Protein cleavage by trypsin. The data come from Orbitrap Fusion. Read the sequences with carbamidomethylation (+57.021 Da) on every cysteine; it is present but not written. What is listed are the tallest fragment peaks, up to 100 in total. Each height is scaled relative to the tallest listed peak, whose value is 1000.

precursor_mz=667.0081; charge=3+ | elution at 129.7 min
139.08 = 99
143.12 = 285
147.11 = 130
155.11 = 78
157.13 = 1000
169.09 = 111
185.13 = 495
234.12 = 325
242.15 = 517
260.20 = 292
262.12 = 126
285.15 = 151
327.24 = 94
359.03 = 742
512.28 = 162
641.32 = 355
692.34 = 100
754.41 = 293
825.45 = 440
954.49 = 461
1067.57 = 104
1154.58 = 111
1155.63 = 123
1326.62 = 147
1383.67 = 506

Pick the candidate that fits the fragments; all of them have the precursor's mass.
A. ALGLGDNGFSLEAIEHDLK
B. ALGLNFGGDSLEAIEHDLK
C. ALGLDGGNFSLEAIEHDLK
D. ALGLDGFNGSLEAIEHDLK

B, i.e. ALGLNFGGDSLEAIEHDLK. b and y ions matched to peaks: 10 for A, 12 for B, 10 for C and 10 for D.

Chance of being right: 99%
Fragment assignments: 147.11 y1 | 157.13 a2 | 185.13 b2 | 234.12 int(NF-28) | 242.15 b3 | 260.20 y2 | 262.12 int(NF) | 285.15 int(GLN) | 512.28 y4 | 641.32 y5 | 692.34 y13^2 | 754.41 y6 | 825.45 y7 | 954.49 y8 | 1067.57 y9 | 1383.67 y13